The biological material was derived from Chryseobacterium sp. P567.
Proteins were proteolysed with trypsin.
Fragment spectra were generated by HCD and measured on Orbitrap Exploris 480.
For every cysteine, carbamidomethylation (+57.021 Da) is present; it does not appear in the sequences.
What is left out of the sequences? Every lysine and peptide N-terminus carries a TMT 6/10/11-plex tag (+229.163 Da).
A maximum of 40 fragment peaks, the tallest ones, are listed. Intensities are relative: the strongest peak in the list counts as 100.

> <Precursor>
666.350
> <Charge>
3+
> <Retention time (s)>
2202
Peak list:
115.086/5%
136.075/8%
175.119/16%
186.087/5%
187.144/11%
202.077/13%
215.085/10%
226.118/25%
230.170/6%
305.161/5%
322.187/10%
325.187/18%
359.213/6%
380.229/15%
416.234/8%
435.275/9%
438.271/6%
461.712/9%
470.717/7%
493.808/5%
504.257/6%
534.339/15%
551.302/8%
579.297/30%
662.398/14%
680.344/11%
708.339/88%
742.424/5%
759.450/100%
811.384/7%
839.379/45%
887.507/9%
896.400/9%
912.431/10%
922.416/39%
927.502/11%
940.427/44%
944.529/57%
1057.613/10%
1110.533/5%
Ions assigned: y6 (759.450); b4 (708.339); y8 (944.529); b5 (839.379); b6 (940.427); b6-H2O (922.416); b3 (579.297); internal QP (226.118); internal PQV (325.187); y1 (175.119); y4 (534.339); y6^2+ (380.229); y5 (662.398); a4 (680.344); y8-NH3 (927.502); y2 (322.187); a6 (912.431); y9 (1057.613); y3 (435.275); y7 (887.507); b2 (416.234); a3 (551.302); immonium Y (136.075); a5 (811.384); internal PQVI (438.271); intact tag (230.170); b1 (359.213); b8 (1110.533); y6-NH3 (742.424); internal GQ (186.087); y2-NH3 (305.161)
Suggested sequence: EGYEMTIGQPQVIFR
How sure: confident, 99%
Share of listed intensity explained: 89%; Source protein: Large ribosomal subunit assembly factor BipA (typA, A0A411DHI4); Residues: 373-387; Observed mass: 1996.028 Da